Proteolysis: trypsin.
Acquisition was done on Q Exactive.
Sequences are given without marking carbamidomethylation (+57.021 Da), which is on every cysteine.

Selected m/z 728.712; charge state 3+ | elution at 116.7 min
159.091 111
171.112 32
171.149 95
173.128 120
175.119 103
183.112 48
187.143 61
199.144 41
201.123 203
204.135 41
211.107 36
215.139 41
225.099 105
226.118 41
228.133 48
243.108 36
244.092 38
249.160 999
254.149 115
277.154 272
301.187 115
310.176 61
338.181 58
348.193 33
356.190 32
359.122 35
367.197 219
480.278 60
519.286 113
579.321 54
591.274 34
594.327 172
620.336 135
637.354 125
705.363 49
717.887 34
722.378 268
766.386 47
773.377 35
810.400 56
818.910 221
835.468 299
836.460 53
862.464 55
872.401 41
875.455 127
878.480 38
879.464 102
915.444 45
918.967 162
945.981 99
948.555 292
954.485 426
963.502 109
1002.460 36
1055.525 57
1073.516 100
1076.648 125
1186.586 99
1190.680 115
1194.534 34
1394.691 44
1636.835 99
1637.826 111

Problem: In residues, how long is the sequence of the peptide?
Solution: 19 residues long.

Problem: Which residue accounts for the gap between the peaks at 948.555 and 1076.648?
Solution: The difference is 128.093, which corresponds to lysine (K), residue mass 128.095.

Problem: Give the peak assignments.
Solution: internal LG = 171.112 | internal SL-CO = 173.128 | internal SL-H2O = 183.112 | internal SL = 201.123 | internal NL = 228.133 | internal QN = 243.108 | internal EN = 244.092 | a2 = 249.160 | b2 = 277.154 | y2 = 310.176 | b3 = 348.193 | internal IQN = 356.190 | internal DEN = 359.122 | y3 = 367.197 | y4 = 480.278 | y5 = 594.327 | y6-NH3 = 705.363 | y12^2 = 717.887 | y6 = 722.378 | y13-H2O^2 = 766.386 | y14-NH3^2 = 810.400 | y14^2 = 818.910 | y7 = 835.468 | y15^2 = 875.455 | y16^2 = 918.967 | y17-NH3^2 = 945.981 | y8 = 948.555 | y17^2 = 954.485 | y9 = 1076.648 | y10 = 1190.680 | y14 = 1636.835 | y14 iso1 = 1637.826

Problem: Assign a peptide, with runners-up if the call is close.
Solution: YIASLSDDENKLIQNLGYK 0.99

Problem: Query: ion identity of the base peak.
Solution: The signal at m/z 249.160 is annotated a2: the first 2 residues (YI), charge 1+, minus CO.

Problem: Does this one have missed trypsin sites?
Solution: No cut occurred after K11, so the count is 1.

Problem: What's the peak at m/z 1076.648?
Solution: You are looking at y9 at m/z 1076.648, which corresponds to the last 9 residues (KLIQNLGYK), charge 1+.

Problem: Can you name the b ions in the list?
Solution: b2 and b3.